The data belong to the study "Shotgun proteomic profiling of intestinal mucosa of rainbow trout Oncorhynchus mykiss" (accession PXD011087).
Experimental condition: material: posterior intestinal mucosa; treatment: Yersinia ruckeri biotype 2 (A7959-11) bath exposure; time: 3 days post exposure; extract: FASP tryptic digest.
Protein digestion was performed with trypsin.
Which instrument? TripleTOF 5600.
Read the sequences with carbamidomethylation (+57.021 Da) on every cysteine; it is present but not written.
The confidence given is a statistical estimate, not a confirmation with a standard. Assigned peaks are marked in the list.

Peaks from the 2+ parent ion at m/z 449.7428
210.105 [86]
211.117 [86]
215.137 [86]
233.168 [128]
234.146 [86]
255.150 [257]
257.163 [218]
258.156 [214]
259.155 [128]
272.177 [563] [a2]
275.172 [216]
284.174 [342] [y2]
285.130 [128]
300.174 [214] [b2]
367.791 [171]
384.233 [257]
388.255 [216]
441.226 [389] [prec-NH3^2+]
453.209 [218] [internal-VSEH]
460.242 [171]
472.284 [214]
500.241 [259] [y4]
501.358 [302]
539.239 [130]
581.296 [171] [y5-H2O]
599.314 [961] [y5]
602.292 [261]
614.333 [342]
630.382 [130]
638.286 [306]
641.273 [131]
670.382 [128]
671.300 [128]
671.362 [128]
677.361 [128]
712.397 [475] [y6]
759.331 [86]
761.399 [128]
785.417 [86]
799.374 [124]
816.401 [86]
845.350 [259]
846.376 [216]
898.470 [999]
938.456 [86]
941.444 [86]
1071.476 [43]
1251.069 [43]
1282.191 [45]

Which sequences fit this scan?
WLVSEHK 85%

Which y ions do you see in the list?
y2, y4, y5 and y6.

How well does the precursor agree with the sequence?
The mass error is +0.2 ppm, as the calculated m/z is 449.7427.